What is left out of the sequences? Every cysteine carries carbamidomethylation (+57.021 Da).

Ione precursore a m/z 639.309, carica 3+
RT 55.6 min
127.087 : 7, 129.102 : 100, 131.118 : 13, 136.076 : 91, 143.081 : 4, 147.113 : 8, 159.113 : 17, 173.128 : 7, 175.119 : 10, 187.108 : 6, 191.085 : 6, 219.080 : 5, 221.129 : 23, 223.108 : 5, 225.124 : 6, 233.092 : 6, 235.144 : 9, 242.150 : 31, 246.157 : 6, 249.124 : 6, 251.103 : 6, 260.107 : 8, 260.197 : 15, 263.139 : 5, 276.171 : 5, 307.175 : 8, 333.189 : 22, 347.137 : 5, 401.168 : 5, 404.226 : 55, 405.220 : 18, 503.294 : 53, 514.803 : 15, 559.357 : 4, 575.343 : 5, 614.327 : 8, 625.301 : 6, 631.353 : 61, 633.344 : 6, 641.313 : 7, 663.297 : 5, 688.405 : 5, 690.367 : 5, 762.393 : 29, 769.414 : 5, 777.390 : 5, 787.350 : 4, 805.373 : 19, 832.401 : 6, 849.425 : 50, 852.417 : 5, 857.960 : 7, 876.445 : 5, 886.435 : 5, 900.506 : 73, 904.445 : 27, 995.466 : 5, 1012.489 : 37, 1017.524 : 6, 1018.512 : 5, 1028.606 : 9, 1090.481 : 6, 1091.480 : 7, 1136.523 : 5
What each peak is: 175.119 -> y1 | 246.157 -> y2 | 333.189 -> y3 | 404.226 -> y4 | 503.294 -> y5 | 631.353 -> y6 | 762.393 -> y7 | 849.425 -> y8 | 1012.489 -> y9 | 242.150 -> b2 | 805.373 -> b7 | 904.445 -> b8 | 614.327 -> y6-NH3 | 307.175 -> y6-H2O 2+ | 832.401 -> y8-NH3 | 995.466 -> y9-NH3 | 225.124 -> b2-NH3 | 886.435 -> b8-H2O | 1136.523 -> b10-H2O | 876.445 -> a8 | 191.085 -> int. SM-CO | 219.080 -> int. SM | 223.108 -> int. YS-CO | 233.092 -> int. YS-H2O | 235.144 -> int. YV-CO | 251.103 -> int. YS | 260.107 -> int. MQ | 263.139 -> int. YV | 347.137 -> int. SMQ | 401.168 -> int. VEDG | 136.076 -> imm Y
Plausible peptides: {"LQYVEDGVYSMQVASAR": "fairly high"}
Mods: none | Theoretical neutral mass: 1914.9146 Da | Share of listed intensity explained: 59% | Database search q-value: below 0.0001 | Measured neutral mass: 1914.905 Da | Residues the ladder does not order: L1-Q2, Y3-G7
Probable second peptide in the scan: TFKPIDLSDLK, charge 2, m/z 638.86; its peaks: 147.113 -> y1 | 249.124 -> b2 | 260.197 -> y2 | 575.343 -> y5 | 690.367 -> y6 | 900.506 -> y8 | 1017.524 -> b9 | 1028.606 -> y9

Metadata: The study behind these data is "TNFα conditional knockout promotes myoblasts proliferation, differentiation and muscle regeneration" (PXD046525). Organism of origin: Mus musculus. Recorded for this sample: material: primary myoblasts; genotype: floxed control (Tnf flox); time: 2 days differentiation; extract: nuclear protein fraction. Enzyme used for proteolysis: trypsin. MS/MS on Orbitrap Exploris 480, fragmentation by HCD.